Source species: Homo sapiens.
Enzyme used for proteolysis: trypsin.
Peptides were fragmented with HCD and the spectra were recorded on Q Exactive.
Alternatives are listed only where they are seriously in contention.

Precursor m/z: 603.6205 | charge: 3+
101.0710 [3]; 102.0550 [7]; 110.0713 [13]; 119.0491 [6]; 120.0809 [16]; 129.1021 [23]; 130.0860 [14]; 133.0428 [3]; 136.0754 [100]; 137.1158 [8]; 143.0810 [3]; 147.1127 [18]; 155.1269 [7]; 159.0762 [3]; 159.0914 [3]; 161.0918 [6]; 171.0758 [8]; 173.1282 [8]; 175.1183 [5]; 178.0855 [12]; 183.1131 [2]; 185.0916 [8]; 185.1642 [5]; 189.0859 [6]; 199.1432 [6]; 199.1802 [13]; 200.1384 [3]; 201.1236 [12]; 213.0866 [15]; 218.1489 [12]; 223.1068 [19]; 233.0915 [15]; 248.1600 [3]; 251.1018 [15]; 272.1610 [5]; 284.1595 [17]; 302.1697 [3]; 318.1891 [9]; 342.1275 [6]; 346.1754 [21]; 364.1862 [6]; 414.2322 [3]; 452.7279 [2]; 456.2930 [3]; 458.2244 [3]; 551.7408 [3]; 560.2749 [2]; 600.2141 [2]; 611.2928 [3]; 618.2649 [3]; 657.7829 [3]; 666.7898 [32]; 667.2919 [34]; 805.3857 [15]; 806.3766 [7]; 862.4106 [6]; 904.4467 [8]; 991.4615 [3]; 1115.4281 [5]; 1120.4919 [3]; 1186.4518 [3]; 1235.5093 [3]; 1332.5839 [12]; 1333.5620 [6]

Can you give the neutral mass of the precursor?
Applying (m/z − 1.00728) × 3 yields 1807.840 Da.

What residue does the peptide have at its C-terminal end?
Lysine, symbol K.

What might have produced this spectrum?
YSLIPDEEEEKEEAK, 99%

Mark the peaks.
102.0550  imm. E
129.1021  y1-H2O
130.0860  y1-NH3
136.0754  imm. Y
147.1127  y1
185.0916  int(PD-CO)
200.1384  y2-H2O
201.1236  y2-NH3
213.0866  int(PD)
218.1489  y2
223.1068  a2
233.0915  b2-H2O
251.1018  b2
342.1275  int(PDE)
346.1754  b3-H2O
364.1862  b3
458.2244  y4-H2O
551.7408  y9-H2O²⁺
600.2141  int(PDEEE)
618.2649  y10²⁺
657.7829  y11-H2O²⁺
666.7898  y11²⁺
667.2919  y11²⁺ M+1
862.4106  y7
991.4615  y8
1120.4919  y9
1235.5093  y10
1332.5839  y11

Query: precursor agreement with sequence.
The calculated m/z comes out at 603.6194, for an error of +1.8 ppm.

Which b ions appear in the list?
b2 and b3.

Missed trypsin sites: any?
The number of missed sites is 1: after K11.